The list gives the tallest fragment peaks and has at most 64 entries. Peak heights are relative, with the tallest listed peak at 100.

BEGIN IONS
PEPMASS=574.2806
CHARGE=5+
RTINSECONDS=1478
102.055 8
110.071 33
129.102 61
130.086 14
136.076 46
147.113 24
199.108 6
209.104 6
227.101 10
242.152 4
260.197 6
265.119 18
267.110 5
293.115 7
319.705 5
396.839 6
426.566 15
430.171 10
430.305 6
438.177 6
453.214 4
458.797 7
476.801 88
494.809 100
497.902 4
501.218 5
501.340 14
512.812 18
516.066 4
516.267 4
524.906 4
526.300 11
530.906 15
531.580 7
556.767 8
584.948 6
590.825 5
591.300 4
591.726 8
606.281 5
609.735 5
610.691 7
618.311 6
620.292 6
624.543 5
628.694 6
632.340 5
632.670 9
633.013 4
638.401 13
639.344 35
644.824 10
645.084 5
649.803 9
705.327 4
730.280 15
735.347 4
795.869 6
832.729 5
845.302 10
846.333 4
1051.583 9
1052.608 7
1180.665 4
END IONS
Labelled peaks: y1 +K = 147.113, y2 +L = 260.197, y4 +GL = 430.305, y5 +A = 501.340, y6 +H = 638.401, y6++ = 319.705, y10 = 1051.583, y10++ = 526.300, y11++ +E = 590.825, y12++ +P = 639.344, y12+++ = 426.566, y18+++ = 632.340, b2 +YE = 293.115, b3 +H = 430.171, b4 +A = 501.218, b6 +ND = 730.280, b7 +D = 845.302, b14++ = 795.869, b14+++ = 530.906, b16+++ +PE = 606.281, y1-H2O = 129.102, y1-NH3 = 130.086, a2 = 265.119, internal PE-CO = 199.108, internal HA = 209.104, internal PE = 227.101, internal AGL = 242.152, internal EH = 267.110, internal HAND = 438.177, imm E = 102.055, imm H = 110.071, imm Y = 136.076, y18+++ isotope = 632.670
Likeliest peptide: YEHANDDKSSLKSDPEGENIHAGLLK
How sure: confident
Precursor error: -2.3 ppm
From protein: Pyridoxal-dependent decarboxylase domain-containing protein 1 (PDXDC1, Q6P996)
Organism: Homo sapiens
Measured neutral mass: 2866.367 Da
Residues the ladder does not order: Y1-E2, N5-D6, S9-D14, G17-I20, G23-L24

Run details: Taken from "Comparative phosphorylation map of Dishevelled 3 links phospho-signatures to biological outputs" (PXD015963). Source species: Homo sapiens. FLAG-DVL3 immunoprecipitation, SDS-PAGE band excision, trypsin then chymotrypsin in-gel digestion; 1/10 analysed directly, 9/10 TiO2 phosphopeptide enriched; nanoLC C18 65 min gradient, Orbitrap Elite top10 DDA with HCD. Sample details: strain: HEK293T; material: cells, anti-FLAG immunoprecipitate (DVL3 gel band); genotype: FLAG-DVL3 overexpression; treatment: Aurora A co-expression; extract: TiO2 phosphopeptide enrichment. Proteins were proteolysed with trypsin. Peptides were fragmented with HCD and the spectra were recorded on LTQ Orbitrap Elite.